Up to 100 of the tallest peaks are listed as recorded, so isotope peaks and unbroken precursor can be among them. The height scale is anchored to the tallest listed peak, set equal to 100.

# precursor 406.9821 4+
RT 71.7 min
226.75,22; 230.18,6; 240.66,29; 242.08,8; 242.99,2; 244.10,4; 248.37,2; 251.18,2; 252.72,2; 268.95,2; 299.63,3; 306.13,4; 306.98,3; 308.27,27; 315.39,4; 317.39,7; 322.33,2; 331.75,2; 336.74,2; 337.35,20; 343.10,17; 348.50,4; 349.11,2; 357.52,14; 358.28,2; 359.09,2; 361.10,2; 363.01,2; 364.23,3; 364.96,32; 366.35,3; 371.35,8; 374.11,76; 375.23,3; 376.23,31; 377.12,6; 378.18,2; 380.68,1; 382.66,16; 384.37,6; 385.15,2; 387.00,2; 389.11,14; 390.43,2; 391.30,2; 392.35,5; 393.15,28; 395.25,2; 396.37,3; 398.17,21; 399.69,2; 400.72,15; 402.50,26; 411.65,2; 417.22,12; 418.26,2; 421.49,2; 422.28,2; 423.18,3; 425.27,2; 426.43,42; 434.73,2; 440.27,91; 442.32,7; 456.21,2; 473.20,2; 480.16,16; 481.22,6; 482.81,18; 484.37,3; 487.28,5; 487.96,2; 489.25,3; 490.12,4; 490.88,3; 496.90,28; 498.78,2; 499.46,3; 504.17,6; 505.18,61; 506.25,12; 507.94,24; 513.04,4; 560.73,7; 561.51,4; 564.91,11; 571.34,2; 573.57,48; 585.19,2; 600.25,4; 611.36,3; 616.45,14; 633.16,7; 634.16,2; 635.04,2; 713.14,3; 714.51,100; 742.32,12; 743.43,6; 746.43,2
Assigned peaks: y1 +K[+229.1629] = 376.23 | y2 +E = 505.18 | y6²⁺ = 507.94 | y7²⁺ +M = 573.57 | y7³⁺ = 382.66 | b1 +[+229.1629]-L = 343.10 | b2 +H = 480.16 | b2²⁺ = 240.66 | b3 +M = 611.36 | b4 +M = 742.32 | b5²⁺ +H = 440.27 | b6²⁺ +I = 496.90 | b8³⁺ +QE = 417.22 | y4²⁺ or b7³⁺ = 374.11 | p-H2O⁴⁺ = 402.50 | y1 M+1 = 377.12 | b2 M+1 = 481.22 | y2 M+1 = 506.25 | b4 M+1 = 743.43
Proposed peptides:
- [+229.1629]-LHMMHIQEK[+229.1629], 99%
Modifications: a TMT 6/10/11-plex tag on the N-terminus and a TMT 6/10/11-plex tag on K9
Molecular formula: C66[13C]8H123N17[15N]2O17S2
Theoretical neutral mass: 1623.8995 Da
Precursor error: -0.1 ppm
Share of listed intensity explained: 47%
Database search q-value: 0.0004
Order not shown by the fragments: none

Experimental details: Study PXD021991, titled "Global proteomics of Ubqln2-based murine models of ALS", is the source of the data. Organisms in this study: Homo sapiens and Mus musculus. The proteins underwent trypsin digestion. Fragmented by CID. The fragment scans are low resolution (about ±0.5 m/z).